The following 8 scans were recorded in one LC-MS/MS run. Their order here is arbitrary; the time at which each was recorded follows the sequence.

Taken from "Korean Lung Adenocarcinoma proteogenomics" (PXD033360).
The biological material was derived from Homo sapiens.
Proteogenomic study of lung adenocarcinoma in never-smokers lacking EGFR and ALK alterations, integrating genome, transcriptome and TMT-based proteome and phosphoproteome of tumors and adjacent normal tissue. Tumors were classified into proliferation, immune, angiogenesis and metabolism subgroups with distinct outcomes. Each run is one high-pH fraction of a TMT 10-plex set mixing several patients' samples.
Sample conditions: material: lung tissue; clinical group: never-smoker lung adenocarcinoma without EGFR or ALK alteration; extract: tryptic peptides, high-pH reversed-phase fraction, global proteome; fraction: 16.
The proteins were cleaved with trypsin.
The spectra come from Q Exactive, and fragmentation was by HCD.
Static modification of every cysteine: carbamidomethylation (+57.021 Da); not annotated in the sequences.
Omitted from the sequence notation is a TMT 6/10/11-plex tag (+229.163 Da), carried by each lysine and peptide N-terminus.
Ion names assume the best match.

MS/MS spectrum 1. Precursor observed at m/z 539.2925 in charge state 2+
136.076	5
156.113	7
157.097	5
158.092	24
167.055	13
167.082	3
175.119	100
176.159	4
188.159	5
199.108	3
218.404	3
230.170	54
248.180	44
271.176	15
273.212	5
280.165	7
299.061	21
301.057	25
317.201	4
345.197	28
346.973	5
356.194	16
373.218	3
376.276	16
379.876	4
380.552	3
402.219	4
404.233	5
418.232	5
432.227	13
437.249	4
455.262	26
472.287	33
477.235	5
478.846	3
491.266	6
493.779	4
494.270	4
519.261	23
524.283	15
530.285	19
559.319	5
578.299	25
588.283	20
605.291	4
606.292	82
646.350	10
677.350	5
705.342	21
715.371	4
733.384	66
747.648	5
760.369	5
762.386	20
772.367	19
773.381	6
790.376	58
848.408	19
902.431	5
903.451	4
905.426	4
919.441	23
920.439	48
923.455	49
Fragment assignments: 175.119 = y1, 606.292 = b4, 733.384 = y7, 790.376 = b6, 230.170 = intact tag, 472.287 = y4, 345.197 = b1, 455.262 = y4-NH3, 578.299 = a4, 158.092 = y1-NH3, 519.261 = b3, 762.386 = a6, 588.283 = b4-H2O, 530.285 = prec-H2O 2+, 772.367 = b6-H2O, 271.176 = y2-NH3, 432.227 = b2, 646.350 = y6, 280.165 = y5 2+, 491.266 = a3, 559.319 = y5, 404.233 = a2, 715.371 = y7-H2O, 317.201 = a1
Top candidate: DSSSPSLR (prob. 99%)
tR = 81.5 min

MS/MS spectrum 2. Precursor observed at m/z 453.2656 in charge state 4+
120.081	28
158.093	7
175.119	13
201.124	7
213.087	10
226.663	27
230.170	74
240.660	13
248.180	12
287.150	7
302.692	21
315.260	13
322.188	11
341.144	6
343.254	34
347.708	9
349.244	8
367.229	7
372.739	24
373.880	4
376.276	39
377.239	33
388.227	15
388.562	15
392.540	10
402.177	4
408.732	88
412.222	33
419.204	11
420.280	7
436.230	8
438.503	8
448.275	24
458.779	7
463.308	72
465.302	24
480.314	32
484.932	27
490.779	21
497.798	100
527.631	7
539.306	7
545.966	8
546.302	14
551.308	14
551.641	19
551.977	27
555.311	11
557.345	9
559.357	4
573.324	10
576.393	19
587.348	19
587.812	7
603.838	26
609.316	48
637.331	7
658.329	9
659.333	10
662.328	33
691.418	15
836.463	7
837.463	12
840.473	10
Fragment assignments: 497.798 = y6 2+, 408.732 = b5 2+, 230.170 = intact tag, 463.308 = y2, 609.316 = b8-NH3 2+, 376.276 = y1, 377.239 = b1, 412.222 = b8 3+, 120.081 = Imm-F, 603.838 = y8 2+, 448.275 = b2, 302.692 = b3 2+, 576.393 = y3, 587.348 = b3-NH3, 691.418 = y4, 546.302 = y7-H2O 2+, 551.308 = b7-H2O 2+, 419.204 = int(DFR), 555.311 = y7 2+, 213.087 = int(PD), 349.244 = a1, 201.124 = int(IS), 420.280 = a2, 373.880 = b7 3+
Top candidate: FARPDFRDISK (prob. 99%)
tR = 127.3 min

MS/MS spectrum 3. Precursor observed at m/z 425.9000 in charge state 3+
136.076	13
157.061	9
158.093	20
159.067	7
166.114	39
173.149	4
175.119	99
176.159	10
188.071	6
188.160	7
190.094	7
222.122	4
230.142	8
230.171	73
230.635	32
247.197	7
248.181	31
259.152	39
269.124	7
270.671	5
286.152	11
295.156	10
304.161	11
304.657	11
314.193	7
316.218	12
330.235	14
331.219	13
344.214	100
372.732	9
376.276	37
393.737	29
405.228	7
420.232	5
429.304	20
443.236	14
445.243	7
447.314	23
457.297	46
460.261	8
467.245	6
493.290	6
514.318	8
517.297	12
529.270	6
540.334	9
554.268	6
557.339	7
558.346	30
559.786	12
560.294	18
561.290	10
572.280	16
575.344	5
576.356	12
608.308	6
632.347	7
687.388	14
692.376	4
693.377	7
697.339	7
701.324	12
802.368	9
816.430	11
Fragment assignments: 344.214 = b1, 175.119 = y1, 230.171 = intact tag, 457.297 = b2, 166.114 = y2 2+, 230.635 = y3 2+, 558.346 = b3, 158.093 = y1-NH3, 429.304 = a2, 572.280 = y4-NH3, 687.388 = b4, 443.236 = y3-NH3, 331.219 = y2, 701.324 = y5-NH3, 316.218 = a1, 816.430 = b5, 286.152 = y4-H2O 2+, 295.156 = y4 2+, 540.334 = b3-H2O, 802.368 = y6-NH3, 460.261 = y3, 314.193 = y2-NH3, 222.122 = y3-NH3 2+
Top candidate: NLTEEERR (prob. 99%)
tR = 73.9 min

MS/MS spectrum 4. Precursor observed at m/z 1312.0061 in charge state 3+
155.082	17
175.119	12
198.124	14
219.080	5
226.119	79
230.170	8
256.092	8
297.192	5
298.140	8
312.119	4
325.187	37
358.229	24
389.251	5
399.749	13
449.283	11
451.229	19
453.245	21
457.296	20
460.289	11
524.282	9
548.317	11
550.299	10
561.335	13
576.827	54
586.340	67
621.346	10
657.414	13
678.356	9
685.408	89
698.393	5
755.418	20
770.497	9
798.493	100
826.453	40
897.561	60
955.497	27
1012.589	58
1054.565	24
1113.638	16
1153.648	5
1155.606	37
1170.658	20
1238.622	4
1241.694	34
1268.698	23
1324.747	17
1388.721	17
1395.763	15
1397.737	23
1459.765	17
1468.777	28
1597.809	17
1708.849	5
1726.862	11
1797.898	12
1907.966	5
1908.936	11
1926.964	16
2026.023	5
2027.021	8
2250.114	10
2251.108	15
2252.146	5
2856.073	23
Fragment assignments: 798.493 = b5, 685.408 = b4, 226.119 = int(PQ), 586.340 = b3, 897.561 = b6, 1012.589 = b7, 826.453 = y8, 325.187 = int(PQV), 1155.606 = y11, 1241.694 = b10, 1468.777 = y14, 955.497 = y9, 1054.565 = y10, 358.229 = b1, 1268.698 = y12, 1397.737 = y13, 453.245 = int(PQVQ), 457.296 = b2, 755.418 = y7, 1170.658 = b9, 451.229 = int(PGAPQ), 1388.721 = b11, 1597.809 = y15, 1459.765 = b12, 155.082 = int(PG), 1113.638 = b8, 1395.763 = b12-CH4SO, 198.124 = int(PQ-CO), 657.414 = a4, 561.335 = y5, 1797.898 = y17, 175.119 = y1, 1908.936 = y18-NH3, 460.289 = y4, 1726.862 = y16, 550.299 = int(PGAPQV), 524.282 = int(PQVQA), 770.497 = a5, 230.170 = intact tag, 698.393 = y6, 219.080 = int(AM(ox)), 1708.849 = y16-H2O, 389.251 = y3
Top candidate: QVEVIVDTGAM(ox)APGAPQVQAEEAELTVEAGHTATLR (prob. 99%)
tR = 160.0 min

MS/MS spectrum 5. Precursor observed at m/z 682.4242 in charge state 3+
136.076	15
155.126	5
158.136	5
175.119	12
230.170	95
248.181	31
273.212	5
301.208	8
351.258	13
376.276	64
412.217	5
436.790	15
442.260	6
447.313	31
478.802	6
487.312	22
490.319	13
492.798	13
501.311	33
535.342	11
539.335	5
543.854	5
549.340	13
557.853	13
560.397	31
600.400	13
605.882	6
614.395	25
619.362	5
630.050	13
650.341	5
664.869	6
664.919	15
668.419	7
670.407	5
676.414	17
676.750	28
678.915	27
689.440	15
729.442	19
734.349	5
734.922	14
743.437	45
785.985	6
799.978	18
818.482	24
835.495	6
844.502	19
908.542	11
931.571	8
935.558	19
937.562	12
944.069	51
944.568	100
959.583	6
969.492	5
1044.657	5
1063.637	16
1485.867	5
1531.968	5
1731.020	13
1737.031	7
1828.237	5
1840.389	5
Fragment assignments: 230.170 = intact tag, 376.276 = y1, 743.437 = b8 2+, 501.311 = b4 2+, 560.397 = y3, 447.313 = y2, 676.750 = prec-NH3 3+, 678.915 = b7 2+, 614.395 = b6 2+, 818.482 = y5, 799.978 = b9 2+, 676.414 = prec-H2O 3+, 436.790 = b3 2+, 689.440 = y4, 734.922 = b8-NH3 2+, 549.340 = b5-NH3 2+, 492.798 = b4-NH3 2+, 557.853 = b5 2+, 931.571 = y6, 835.495 = b10 2+, 605.882 = b6-NH3 2+, 1044.657 = y7, 1485.867 = b8, 670.407 = b7-NH3 2+
Top candidate: KREEILEEIAK (prob. 99%)
tR = 126.8 min

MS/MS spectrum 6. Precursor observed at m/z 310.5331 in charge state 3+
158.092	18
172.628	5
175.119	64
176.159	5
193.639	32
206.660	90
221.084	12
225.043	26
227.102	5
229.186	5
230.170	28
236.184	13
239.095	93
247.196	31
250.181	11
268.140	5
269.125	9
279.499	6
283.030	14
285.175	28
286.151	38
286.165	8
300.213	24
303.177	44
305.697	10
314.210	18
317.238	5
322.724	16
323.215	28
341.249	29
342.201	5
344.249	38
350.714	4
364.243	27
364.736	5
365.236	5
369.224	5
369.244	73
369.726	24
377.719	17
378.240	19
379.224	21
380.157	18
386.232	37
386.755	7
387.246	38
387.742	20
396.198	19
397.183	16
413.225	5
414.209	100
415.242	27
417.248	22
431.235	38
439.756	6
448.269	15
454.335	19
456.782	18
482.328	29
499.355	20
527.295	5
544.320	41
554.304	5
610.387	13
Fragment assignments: 414.209 = y5-NH3, 175.119 = y1, 303.177 = y3, 544.320 = y6, 286.151 = y3-NH3, 431.235 = y5, 193.639 = b1 2+, 482.328 = b2-NH3, 230.170 = intact tag, 369.726 = b6-NH3 2+, 499.355 = b2, 378.240 = b6 2+, 158.092 = y1-NH3, 314.210 = b4 2+, 610.387 = b4-NH3, 250.181 = b2 2+, 305.697 = b4-NH3 2+, 527.295 = y6-NH3
Top candidate: RLGAGAR (prob. 90%)
tR = 53.4 min

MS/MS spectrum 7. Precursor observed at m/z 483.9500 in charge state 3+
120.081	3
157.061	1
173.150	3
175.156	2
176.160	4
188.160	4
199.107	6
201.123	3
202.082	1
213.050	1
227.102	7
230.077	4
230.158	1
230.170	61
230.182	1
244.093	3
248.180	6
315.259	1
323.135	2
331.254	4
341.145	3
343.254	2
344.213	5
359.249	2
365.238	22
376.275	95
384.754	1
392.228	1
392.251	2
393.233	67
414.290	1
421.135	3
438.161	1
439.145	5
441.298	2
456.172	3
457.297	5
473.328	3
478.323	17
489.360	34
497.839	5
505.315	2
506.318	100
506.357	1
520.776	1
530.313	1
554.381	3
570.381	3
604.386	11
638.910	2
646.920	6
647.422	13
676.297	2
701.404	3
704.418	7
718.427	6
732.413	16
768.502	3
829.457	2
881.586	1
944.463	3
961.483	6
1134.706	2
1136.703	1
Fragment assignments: 506.318 = b2, 376.275 = y1, 393.233 = b1, 230.170 = intact tag, 489.360 = y2, 365.238 = a1, 478.323 = a2, 732.413 = b4, 604.386 = y3, 704.418 = a4, 227.102 = int(PE), 718.427 = y4, 961.483 = b6, 199.107 = int(PE-CO), 230.077 = int(ND), 341.145 = int(PEN), 456.172 = int(PEND), 701.404 = y4-NH3, 944.463 = b6-NH3, 244.093 = int(EN), 359.249 = y1-NH3, 323.135 = int(PEN-H2O), 829.457 = y5-H2O, 202.082 = int(ND-CO)
Top candidate: YLPENDLK (prob. 99%)
tR = 136.9 min

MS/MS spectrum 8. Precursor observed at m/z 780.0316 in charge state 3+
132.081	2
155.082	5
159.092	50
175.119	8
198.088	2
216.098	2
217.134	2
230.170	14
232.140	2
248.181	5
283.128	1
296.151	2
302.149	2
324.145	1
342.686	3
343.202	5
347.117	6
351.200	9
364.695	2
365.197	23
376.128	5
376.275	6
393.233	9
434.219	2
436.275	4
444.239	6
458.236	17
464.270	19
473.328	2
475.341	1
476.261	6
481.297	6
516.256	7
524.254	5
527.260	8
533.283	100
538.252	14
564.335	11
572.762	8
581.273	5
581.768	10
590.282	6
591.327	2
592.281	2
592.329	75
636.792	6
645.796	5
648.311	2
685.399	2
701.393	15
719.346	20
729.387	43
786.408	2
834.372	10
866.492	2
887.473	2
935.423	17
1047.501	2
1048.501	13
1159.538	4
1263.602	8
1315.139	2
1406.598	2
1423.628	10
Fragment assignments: 533.283 = y5, 592.329 = b3, 159.092 = Imm-W, 729.387 = b4, 365.197 = b4 2+, 719.346 = y7, 464.270 = b2, 458.236 = b5 2+, 935.423 = y9, 701.393 = a4, 230.170 = intact tag, 538.252 = b6 2+, 1048.501 = y10, 564.335 = a3, 834.372 = y8, 581.768 = b7 2+, 1423.628 = y13, 393.233 = b1, 572.762 = b7-H2O 2+, 1263.602 = y12, 175.119 = y1, 516.256 = y5-NH3, 476.261 = y4, 636.792 = b8-H2O 2+, 347.117 = int(WC), 645.796 = b8 2+, 376.128 = int(CSQ), 155.082 = int(GP), 1159.538 = y11-NH3, 436.275 = a2, 216.098 = int(SQ), 1406.598 = y13-NH3, 232.140 = y2, 648.311 = y6, 296.151 = int(HW-CO), 302.149 = int(GPF), 198.088 = int(SQ-H2O), 324.145 = int(HW)
Top candidate: YAQHWCSQLTDADGPFGR (prob. 99%)
tR = 143.3 min